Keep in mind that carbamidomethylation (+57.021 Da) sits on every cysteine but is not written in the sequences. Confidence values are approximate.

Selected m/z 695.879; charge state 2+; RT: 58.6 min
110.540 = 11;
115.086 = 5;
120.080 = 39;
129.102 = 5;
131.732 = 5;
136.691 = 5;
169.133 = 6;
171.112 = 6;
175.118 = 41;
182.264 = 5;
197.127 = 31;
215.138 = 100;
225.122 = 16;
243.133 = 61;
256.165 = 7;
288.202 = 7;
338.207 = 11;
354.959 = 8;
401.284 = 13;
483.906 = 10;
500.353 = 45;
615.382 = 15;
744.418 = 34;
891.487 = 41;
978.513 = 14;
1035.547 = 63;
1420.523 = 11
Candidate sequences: {"ELLGSFEDVLIR": "99%"}
PTMs: none | Molecular formula: C63H103N15O20 | Theoretical neutral mass: 1389.7504 Da | Share of listed intensity explained: 82% | Precursor neutral mass: 1389.743 Da
Fragment ions: {"175.118": "y1 +R", "288.202": "y2 +I", "401.284": "y3 +L", "500.353": "y4 +V", "615.382": "y5 +D", "744.418": "y6 +E", "891.487": "y7 +F", "978.513": "y8 +S", "1035.547": "y9 +G", "243.133": "b2 +EL", "225.122": "b2-H2O", "338.207": "b3-H2O", "215.138": "a2", "171.112": "internal LG", "120.080": "imm(F)"}

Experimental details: Material from Homo sapiens was analysed. Fragmented by HCD.